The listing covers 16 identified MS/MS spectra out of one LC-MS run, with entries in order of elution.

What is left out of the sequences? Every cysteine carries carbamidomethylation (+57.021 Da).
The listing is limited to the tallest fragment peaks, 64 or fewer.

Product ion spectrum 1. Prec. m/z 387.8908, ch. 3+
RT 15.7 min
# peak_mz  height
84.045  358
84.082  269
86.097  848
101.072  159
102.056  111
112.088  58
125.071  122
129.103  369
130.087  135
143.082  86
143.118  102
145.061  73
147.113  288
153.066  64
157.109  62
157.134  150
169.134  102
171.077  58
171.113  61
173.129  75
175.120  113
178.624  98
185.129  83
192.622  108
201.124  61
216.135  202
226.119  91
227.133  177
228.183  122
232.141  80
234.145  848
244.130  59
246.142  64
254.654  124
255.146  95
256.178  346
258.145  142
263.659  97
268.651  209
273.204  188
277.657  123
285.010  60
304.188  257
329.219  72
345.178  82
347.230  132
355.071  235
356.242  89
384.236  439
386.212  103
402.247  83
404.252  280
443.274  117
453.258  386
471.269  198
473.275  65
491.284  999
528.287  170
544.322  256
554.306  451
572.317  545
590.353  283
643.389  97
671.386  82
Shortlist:
  RVQSTVSGISK (confidence 99%)
Fragment annotation:
  84.045 Q-17 immonium
  84.082 K-17 immonium
  86.097 L/I immonium
  101.072 Q immonium
  112.088 R-17 immonium
  129.103 y1-18
  130.087 y1-17
  143.118 internal-GI-28
  145.061 internal-SG
  147.113 y1
  171.113 internal-GI
  173.129 internal-TV-28
  192.622 b3^2
  201.124 internal-TV
  216.135 y2-18
  226.119 internal-VSG-18
  227.133 b4-18^2
  228.183 a2
  234.145 y2
  244.130 internal-VSG
  246.142 y5^2
  256.178 b2
  258.145 internal-SGI
  277.657 b5-18^2
  329.219 y3-18
  345.178 internal-TVSG
  347.230 y3
  356.242 a3
  384.236 b3
  404.252 y4
  443.274 a4
  453.258 b4-18
  471.269 b4
  473.275 y5-18
  491.284 y5
  544.322 a5
  554.306 b5-18
  572.317 b5
  590.353 y6
  643.389 a6
  671.386 b6

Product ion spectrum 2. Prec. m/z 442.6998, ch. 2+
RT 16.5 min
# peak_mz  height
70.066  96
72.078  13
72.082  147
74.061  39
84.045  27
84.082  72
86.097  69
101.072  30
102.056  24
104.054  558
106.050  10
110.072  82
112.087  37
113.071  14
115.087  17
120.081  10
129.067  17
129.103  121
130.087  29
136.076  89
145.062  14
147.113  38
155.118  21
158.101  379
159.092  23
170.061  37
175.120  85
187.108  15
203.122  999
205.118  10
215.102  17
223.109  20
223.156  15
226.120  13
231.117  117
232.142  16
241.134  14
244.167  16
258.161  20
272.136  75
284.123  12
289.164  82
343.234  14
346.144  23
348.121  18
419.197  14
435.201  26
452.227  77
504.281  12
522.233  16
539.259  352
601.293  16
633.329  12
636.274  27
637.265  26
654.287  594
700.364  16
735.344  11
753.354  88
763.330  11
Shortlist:
  MVDSYGGR (confidence 99%)
Fragment annotation:
  72.082 V immonium
  104.054 M immonium
  112.087 R-17 immonium
  136.076 Y immonium
  175.120 y1
  187.108 internal-VD-28
  203.122 a2
  215.102 internal-VD
  231.117 b2
  232.142 y2
  272.136 y3-17
  289.164 y3
  346.144 b3
  435.201 y4-17
  452.227 y4
  522.233 y5-17
  539.259 y5
  636.274 y6-18
  637.265 y6-17
  654.287 y6
  735.344 y7-18
  753.354 y7

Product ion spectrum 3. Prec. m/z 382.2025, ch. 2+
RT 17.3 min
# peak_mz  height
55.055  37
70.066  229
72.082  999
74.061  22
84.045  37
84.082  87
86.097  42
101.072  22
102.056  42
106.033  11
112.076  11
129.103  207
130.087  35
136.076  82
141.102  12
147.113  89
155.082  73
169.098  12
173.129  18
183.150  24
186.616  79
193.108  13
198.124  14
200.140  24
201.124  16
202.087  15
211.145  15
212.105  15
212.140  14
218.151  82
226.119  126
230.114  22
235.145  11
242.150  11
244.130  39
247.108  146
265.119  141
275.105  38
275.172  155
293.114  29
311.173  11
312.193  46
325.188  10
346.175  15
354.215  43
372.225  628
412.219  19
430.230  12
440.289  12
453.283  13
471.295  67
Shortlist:
  EYVPGAK (confidence 99%)
Fragment annotation:
  70.066 P immonium
  72.082 V immonium
  84.045 E-18 immonium
  84.082 K-17 immonium
  102.056 a1
  129.103 y1-18
  130.087 y1-17
  136.076 Y immonium
  147.113 y1
  155.082 internal-PG
  186.616 y4^2
  200.140 y2-18
  201.124 y2-17
  218.151 y2
  226.119 internal-PGA
  265.119 a2
  275.105 b2-18
  275.172 y3
  293.114 b2
  325.188 internal-VPGA
  354.215 y4-18
  372.225 y4
  471.295 y5

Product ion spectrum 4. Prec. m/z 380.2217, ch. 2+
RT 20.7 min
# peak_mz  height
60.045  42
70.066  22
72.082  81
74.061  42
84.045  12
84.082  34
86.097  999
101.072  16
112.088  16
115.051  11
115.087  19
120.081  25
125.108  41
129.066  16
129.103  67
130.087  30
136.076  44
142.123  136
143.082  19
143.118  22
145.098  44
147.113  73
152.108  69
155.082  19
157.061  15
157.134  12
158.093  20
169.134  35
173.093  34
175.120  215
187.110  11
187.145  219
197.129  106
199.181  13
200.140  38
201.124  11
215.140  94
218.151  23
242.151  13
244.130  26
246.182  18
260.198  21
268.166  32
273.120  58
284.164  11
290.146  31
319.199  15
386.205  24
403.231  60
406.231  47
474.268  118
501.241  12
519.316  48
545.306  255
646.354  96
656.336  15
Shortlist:
  LTAAIDR (confidence 99%)
Fragment annotation:
  74.061 T immonium
  86.097 L/I immonium
  112.088 R-17 immonium
  115.087 internal-AA-28
  143.082 internal-AA
  145.098 internal-TA-28
  155.082 internal-TA-18
  158.093 y1-17
  173.093 internal-TA
  175.120 y1
  187.145 a2
  197.129 b2-18
  215.140 b2
  244.130 internal-TAA
  268.166 b3-18
  273.120 y2-17
  290.146 y2
  386.205 y3-17
  403.231 y3
  474.268 y4
  545.306 y5
  646.354 y6
Another precursor seems to contribute: AGIISTAK [z=2] - b2 129.066, y1 147.113, y2 218.151, b3 242.151, y3 319.199, y4 406.231, y5 519.316

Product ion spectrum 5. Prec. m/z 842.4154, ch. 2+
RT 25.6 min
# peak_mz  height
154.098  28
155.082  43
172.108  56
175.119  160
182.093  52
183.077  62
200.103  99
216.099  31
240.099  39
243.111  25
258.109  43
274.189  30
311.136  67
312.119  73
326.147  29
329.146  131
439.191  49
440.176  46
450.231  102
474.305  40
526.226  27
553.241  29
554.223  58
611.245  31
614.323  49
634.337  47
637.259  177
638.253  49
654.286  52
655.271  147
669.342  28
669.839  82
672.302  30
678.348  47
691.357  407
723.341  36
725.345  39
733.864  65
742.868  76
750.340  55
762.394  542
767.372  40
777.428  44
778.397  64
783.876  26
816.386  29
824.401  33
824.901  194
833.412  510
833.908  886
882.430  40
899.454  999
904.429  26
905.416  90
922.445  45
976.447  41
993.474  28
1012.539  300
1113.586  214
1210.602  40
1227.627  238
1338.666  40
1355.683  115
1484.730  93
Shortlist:
  QAEQNTIHAGCSLVR (confidence 99%)
Fragment annotation:
  172.108 a2
  175.119 y1
  182.093 b2-18
  183.077 b2-17
  200.103 b2
  216.099 internal-NT
  240.099 internal-EQ-18
  243.111 internal-QN
  258.109 internal-EQ
  274.189 y2
  311.136 b3-18
  312.119 b3-17
  329.146 b3
  439.191 b4-18
  440.176 b4-17
  450.231 y8^2
  474.305 y4
  553.241 b5-18
  554.223 b5-17
  614.323 y11^2
  634.337 y5
  654.286 b6-18
  655.271 b6-17
  669.342 y12-18^2
  669.839 y12-17^2
  672.302 b6
  678.348 y12^2
  691.357 y6
  733.864 y13-18^2
  742.868 y13^2
  762.394 y7
  767.372 b7-18
  833.412 prec-18^2
  833.908 prec-17^2
  882.430 y8-17
  899.454 y8
  904.429 b8-18
  905.416 b8-17
  922.445 b8
  976.447 b9-17
  993.474 b9
  1012.539 y9
  1113.586 y10
  1210.602 y11-17
  1227.627 y11
  1338.666 y12-17
  1355.683 y12
  1484.730 y13

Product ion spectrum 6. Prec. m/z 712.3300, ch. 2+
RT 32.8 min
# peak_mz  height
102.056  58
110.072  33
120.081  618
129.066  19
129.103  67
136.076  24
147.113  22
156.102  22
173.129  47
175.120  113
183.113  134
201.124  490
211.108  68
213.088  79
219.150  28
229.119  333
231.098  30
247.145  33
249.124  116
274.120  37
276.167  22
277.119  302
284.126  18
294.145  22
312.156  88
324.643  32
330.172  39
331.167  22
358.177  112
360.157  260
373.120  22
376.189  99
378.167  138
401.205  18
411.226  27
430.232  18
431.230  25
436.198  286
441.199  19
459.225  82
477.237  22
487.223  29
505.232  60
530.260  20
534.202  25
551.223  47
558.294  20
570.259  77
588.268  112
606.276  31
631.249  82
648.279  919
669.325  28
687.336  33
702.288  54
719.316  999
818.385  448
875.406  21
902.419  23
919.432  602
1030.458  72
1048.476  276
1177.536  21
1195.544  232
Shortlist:
  EVFETVAPDCTR (confidence 99%)
Fragment annotation:
  102.056 a1
  120.081 F immonium
  175.120 y1
  201.124 a2
  211.108 b2-18
  213.088 internal-PD
  219.150 internal-VF-28
  229.119 b2
  231.098 internal-ET
  247.145 internal-VF
  249.124 internal-FE-28
  276.167 y2
  277.119 internal-FE
  284.126 internal-APD
  358.177 b3-18
  360.157 internal-FET-18
  373.120 internal-PDC
  376.189 b3
  378.167 internal-FET
  401.205 internal-ETVA
  436.198 y3
  477.237 a4
  487.223 b4-18
  505.232 b4
  534.202 y4-17
  551.223 y4
  588.268 b5-18
  606.276 b5
  631.249 y5-17
  648.279 y5
  687.336 b6-18
  702.288 y6-17
  719.316 y6
  818.385 y7
  919.432 y8
  1030.458 y9-18
  1048.476 y9
  1177.536 y10-18
  1195.544 y10

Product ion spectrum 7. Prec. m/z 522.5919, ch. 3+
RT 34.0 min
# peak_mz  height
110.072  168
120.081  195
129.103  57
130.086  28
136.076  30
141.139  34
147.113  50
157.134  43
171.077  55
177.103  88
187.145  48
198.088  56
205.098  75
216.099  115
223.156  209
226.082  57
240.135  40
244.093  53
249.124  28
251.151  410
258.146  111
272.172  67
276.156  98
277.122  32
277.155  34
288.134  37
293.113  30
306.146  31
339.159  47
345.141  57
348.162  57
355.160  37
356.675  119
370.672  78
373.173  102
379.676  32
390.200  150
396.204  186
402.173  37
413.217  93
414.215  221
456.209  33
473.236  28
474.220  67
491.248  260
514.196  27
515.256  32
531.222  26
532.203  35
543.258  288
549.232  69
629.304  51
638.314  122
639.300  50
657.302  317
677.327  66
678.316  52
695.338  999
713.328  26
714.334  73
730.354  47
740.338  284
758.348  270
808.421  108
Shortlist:
  HLYENTLGFTNEK (confidence 99%)
Fragment annotation:
  110.072 H immonium
  120.081 F immonium
  129.103 y1-18
  130.086 y1-17
  136.076 Y immonium
  147.113 y1
  177.103 internal-GF-28
  198.088 internal-NT-18
  205.098 internal-GF
  216.099 internal-NT
  223.156 a2
  226.082 internal-EN-18
  244.093 internal-EN
  249.124 internal-FT
  251.151 b2
  258.146 y2-18
  276.156 y2
  277.155 internal-LY
  288.134 internal-GFT-18
  293.113 internal-YE
  306.146 internal-GFT
  345.141 internal-ENT
  370.672 b6-18^2
  373.173 y3-17
  379.676 b6^2
  390.200 y3
  396.204 b3-18
  414.215 b3
  473.236 y4-18
  474.220 y4-17
  491.248 y4
  543.258 b4
  629.304 a5
  638.314 y5
  657.302 b5
  677.327 y6-18
  678.316 y6-17
  695.338 y6
  730.354 a6
  740.338 b6-18
  758.348 b6
  808.421 y7

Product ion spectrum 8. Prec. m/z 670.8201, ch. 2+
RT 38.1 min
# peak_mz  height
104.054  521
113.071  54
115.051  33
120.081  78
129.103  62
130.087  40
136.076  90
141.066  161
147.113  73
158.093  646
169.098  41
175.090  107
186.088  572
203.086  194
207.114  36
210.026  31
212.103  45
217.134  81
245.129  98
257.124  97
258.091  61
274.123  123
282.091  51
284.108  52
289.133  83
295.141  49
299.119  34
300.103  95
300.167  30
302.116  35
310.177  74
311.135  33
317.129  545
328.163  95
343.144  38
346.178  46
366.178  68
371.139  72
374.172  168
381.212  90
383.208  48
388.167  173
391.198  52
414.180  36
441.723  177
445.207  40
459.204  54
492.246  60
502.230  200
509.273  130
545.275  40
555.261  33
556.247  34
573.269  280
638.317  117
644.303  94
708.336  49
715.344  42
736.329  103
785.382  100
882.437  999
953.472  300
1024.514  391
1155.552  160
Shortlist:
  NAMAAPFEQAYK (confidence 99%)
Fragment annotation:
  104.054 M immonium
  120.081 F immonium
  129.103 y1-18
  130.087 y1-17
  136.076 Y immonium
  147.113 y1
  158.093 a2
  169.098 internal-AP
  175.090 internal-AM-28
  186.088 b2
  203.086 internal-AM
  217.134 internal-PF-28
  245.129 internal-PF
  274.123 internal-AMA
  289.133 a3
  299.119 b3-18
  300.103 b3-17
  310.177 y2
  317.129 b3
  371.139 b4-17
  374.172 internal-PFE
  381.212 y3
  388.167 b4
  441.723 y7^2
  445.207 internal-APFE
  459.204 b5
  492.246 y4-17
  502.230 internal-PFEQ
  509.273 y4
  573.269 internal-PFEQA
  638.317 y5
  736.329 internal-PFEQAY
  785.382 y6
  882.437 y7
  953.472 y8
  1024.514 y9
  1155.552 y10

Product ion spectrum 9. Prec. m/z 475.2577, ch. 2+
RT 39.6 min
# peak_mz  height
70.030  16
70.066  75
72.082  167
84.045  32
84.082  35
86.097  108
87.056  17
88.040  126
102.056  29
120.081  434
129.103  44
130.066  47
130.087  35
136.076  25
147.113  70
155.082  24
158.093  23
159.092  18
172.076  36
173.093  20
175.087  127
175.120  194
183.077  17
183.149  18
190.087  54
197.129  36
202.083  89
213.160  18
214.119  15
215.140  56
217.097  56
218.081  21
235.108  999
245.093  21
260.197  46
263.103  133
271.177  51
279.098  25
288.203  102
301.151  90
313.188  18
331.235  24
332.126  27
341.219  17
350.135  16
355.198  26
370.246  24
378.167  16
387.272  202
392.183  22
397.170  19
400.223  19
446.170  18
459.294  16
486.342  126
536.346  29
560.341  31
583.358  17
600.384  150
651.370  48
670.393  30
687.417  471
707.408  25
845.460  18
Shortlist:
  DFSNVVLR (confidence 99%)
Fragment annotation:
  72.082 V immonium
  86.097 L/I immonium
  87.056 N immonium
  88.040 a1
  120.081 F immonium
  158.093 y1-17
  175.120 y1
  202.083 internal-SN
  213.160 internal-VL
  214.119 internal-NV
  235.108 a2
  245.093 b2-18
  263.103 b2
  271.177 y2-17
  288.203 y2
  301.151 internal-SNV
  313.188 internal-NVV
  332.126 b3-18
  350.135 b3
  370.246 y3-17
  387.272 y3
  400.223 internal-SNVV
  446.170 b4-18
  486.342 y4
  583.358 y5-17
  600.384 y5
  670.393 y6-17
  687.417 y6

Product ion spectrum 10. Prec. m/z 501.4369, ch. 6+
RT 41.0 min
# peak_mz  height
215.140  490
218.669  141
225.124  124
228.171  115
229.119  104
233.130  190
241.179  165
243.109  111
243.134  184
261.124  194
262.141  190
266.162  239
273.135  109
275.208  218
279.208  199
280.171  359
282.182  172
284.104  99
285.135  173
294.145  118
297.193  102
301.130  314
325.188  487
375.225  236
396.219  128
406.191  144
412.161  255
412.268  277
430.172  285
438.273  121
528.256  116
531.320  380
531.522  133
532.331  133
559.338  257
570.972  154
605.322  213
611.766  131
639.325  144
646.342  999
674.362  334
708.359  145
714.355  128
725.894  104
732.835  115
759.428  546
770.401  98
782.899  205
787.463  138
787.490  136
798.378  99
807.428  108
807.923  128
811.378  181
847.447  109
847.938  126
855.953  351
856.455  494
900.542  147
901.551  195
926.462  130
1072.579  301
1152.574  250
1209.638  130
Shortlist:
  VKPAINQIEYHPYLQHGDLLDFHKK (confidence 90%)
Fragment annotation:
  228.171 b2
  275.208 y2
  280.171 y4^2
  282.182 internal-PAI
  297.193 internal-KPA
  412.161 internal-EYH-18
  412.268 y3
  430.172 internal-EYH
  528.256 internal-DFHK
  559.338 y4
  570.972 y14^3
  605.322 y10^2
  639.325 internal-PYLQH
  674.362 y5
  725.894 y12^2
  807.428 y13^2
  807.923 y13^2 iso1
  847.447 y14-17^2
  855.953 y14^2
  856.455 y14^2 iso1
  1072.579 y9
  1209.638 y10

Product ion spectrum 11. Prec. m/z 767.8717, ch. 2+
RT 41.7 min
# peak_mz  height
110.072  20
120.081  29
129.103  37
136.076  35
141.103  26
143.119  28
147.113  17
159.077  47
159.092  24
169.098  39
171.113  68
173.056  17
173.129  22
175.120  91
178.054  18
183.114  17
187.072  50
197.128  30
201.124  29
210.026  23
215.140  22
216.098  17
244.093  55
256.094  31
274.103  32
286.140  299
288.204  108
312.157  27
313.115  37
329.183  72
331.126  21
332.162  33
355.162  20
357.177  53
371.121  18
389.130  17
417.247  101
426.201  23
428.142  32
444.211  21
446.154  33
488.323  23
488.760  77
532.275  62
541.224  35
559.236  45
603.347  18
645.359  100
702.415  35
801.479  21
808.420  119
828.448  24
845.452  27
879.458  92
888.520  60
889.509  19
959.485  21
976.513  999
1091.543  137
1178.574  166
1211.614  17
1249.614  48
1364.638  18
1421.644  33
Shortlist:
  LGDASDPAYLDEIR (confidence 99%)
Fragment annotation:
  136.076 Y immonium
  141.103 internal-PA-28
  143.119 a2
  159.077 internal-AS
  169.098 internal-PA
  171.113 b2
  173.056 internal-GD
  175.120 y1
  187.072 internal-DA
  244.093 internal-GDA
  256.094 internal-DAS-18
  274.103 internal-DAS
  286.140 b3
  288.204 y2
  329.183 a4
  331.126 internal-GDAS
  332.162 internal-PAY
  357.177 b4
  389.130 internal-DASD
  417.247 y3
  426.201 b5-18
  444.211 b5
  488.760 y8^2
  532.275 y4
  541.224 b6-18
  559.236 b6
  645.359 y5
  808.420 y6
  879.458 y7
  959.485 y8-17
  976.513 y8
  1091.543 y9
  1178.574 y10
  1249.614 y11
  1364.638 y12

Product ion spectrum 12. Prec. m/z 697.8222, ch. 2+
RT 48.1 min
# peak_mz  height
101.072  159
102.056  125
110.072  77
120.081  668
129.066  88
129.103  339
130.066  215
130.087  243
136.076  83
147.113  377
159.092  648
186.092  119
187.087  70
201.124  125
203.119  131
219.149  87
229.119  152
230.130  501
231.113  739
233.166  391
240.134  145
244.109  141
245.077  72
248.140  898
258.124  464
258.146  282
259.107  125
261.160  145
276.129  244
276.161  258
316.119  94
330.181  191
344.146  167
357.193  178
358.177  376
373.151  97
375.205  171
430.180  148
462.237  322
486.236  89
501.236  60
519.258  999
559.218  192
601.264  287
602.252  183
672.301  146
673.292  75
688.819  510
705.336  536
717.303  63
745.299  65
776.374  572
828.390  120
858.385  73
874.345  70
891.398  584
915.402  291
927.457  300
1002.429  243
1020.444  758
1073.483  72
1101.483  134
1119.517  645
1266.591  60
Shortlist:
  QFVEDAWGWEK (confidence 99%)
Fragment annotation:
  101.072 a1
  102.056 E immonium
  120.081 F immonium
  129.103 y1-18
  130.087 y1-17
  147.113 y1
  159.092 W immonium
  201.124 internal-VE-28
  229.119 internal-VE
  244.109 internal-WG
  245.077 internal-ED
  248.140 a2
  258.124 b2-18
  258.146 y2-18
  259.107 b2-17
  344.146 internal-VED
  357.193 b3-18
  358.177 b3-17
  373.151 internal-DAW
  375.205 b3
  462.237 y3
  486.236 b4-18
  519.258 y4
  601.264 b5-18
  602.252 b5-17
  672.301 b6-18
  673.292 b6-17
  688.819 prec-18^2
  705.336 y5
  776.374 y6
  858.385 b7-18
  891.398 y7
  915.402 b8-18
  1002.429 y8-18
  1020.444 y8
  1101.483 b9-18
  1119.517 y9
  1266.591 y10

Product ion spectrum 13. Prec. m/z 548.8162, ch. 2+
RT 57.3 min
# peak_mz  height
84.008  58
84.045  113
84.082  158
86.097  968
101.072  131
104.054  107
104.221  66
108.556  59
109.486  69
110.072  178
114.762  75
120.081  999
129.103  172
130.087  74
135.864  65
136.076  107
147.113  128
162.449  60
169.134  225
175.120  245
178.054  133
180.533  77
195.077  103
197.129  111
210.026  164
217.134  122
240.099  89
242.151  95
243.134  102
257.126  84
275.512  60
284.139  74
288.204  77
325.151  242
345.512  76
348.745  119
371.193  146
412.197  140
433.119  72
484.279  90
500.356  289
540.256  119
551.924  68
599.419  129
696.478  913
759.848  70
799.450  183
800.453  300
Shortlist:
  (pyro)-QTGMPVLVLR (confidence 90%)
Fragment annotation:
  84.045 a1
  86.097 L/I immonium
  101.072 Q immonium
  104.054 M immonium
  175.120 y1
  195.077 b2-18
  288.204 y2
  348.745 y6^2
  500.356 y4
  599.419 y5
  696.478 y6

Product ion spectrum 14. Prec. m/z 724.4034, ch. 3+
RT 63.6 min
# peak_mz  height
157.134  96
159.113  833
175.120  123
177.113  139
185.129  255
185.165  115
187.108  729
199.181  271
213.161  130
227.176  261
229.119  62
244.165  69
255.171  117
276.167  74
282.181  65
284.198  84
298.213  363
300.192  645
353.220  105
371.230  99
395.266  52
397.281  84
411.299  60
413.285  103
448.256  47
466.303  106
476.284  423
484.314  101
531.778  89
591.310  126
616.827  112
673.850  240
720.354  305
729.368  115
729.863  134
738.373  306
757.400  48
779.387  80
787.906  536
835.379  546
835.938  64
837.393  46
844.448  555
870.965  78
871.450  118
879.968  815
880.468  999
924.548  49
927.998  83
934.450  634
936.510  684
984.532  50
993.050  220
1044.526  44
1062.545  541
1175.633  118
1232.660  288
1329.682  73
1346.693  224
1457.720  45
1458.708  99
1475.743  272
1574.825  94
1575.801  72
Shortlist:
  SVILALVENGLKVDEDTVTR (confidence 99%)
Fragment annotation:
  157.134 internal-LA-28
  159.113 a2
  175.120 y1
  185.129 internal-LA
  185.165 internal-VI-28
  187.108 b2
  199.181 internal-IL-28
  213.161 internal-VI
  227.176 internal-IL
  229.119 internal-VE
  276.167 y2
  282.181 b3-18
  284.198 internal-ALV
  298.213 internal-ILA
  300.192 b3
  395.266 b4-18
  397.281 internal-VILA
  411.299 internal-ILAL
  466.303 b5-18
  476.284 y4
  484.314 b5
  531.778 y9^2
  591.310 y5
  616.827 y11^2
  673.850 y12^2
  720.354 y6
  729.368 y13-18^2
  729.863 y13-17^2
  738.373 y13^2
  779.387 y14-17^2
  787.906 y14^2
  835.379 y7
  835.938 y15-17^2
  844.448 y15^2
  870.965 y16-18^2
  871.450 y16-17^2
  879.968 y16^2
  880.468 y16^2 iso1
  927.998 y17-17^2
  934.450 y8
  936.510 y17^2
  984.532 y18-17^2
  993.050 y18^2
  1044.526 y9-18
  1062.545 y9
  1175.633 y10
  1232.660 y11
  1346.693 y12
  1457.720 y13-18
  1458.708 y13-17
  1475.743 y13

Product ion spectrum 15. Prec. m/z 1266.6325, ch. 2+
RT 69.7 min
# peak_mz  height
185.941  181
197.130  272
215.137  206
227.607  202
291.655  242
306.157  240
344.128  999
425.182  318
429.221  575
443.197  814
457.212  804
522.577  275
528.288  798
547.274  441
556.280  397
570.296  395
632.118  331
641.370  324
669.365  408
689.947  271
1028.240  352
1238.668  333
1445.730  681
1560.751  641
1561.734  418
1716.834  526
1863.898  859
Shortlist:
  VPMDIIFGVDGGLAQELTEGDVEK (confidence 90%)
Fragment annotation:
  197.130 b2
  344.128 internal-PMD
  425.182 b4-18
  443.197 b4
  457.212 internal-PMDI
  528.288 a5
  547.274 y5
  556.280 b5
  570.296 internal-PMDII
  641.370 a6
  669.365 b6
  1445.730 y14
  1560.751 y15
  1716.834 y17
  1863.898 y18

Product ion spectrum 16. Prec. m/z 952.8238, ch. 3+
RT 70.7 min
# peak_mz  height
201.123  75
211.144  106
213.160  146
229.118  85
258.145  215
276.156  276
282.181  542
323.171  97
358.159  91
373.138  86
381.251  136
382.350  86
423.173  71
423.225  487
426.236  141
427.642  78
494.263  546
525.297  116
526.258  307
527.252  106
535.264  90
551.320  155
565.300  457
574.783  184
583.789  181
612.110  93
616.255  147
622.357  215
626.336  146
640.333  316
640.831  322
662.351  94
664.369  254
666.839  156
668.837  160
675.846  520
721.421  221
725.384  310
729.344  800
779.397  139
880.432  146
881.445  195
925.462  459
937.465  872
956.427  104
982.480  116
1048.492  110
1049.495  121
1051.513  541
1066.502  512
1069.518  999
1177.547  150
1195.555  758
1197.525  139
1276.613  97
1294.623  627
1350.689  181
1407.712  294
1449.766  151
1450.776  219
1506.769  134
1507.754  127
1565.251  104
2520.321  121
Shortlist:
  DAGEKDIPVGSPIAVLVEEGTDVAAFEK (confidence 99%)
Fragment annotation:
  201.123 internal-DI-28
  211.144 internal-IP
  213.160 internal-VL
  229.118 internal-DI
  258.145 y2-18
  276.156 y2
  282.181 internal-PIA
  358.159 internal-VEE
  373.138 b4
  381.251 internal-PIAV
  423.225 y3
  494.263 y4
  526.258 b11-18^2
  535.264 b11^2
  551.320 internal-PVGSPI
  565.300 y5
  574.783 b12-18^2
  583.789 b12^2
  616.255 b6
  640.333 b13^2
  640.831 b13^2 iso1
  664.369 y6
  666.839 b14-18^2
  675.846 b14^2
  725.384 b15^2
  729.344 b7
  779.397 y7
  880.432 y8
  925.462 b9
  937.465 y9
  982.480 b10
  1048.492 y10-18
  1049.495 y10-17
  1051.513 b11-18
  1066.502 y10
  1069.518 b11
  1177.547 y11-18
  1195.555 y11
  1276.613 y12-18
  1294.623 y12
  1350.689 b14
  1407.712 y13
  1449.766 b15
  1450.776 b15 iso1
  1506.769 y14

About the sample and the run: The sample analysed here came from Fusarium graminearum. Conditions of this sample: extract: stress granule-enriched fraction. Digestion of the proteins employed trypsin. Spectra were acquired on Q Exactive.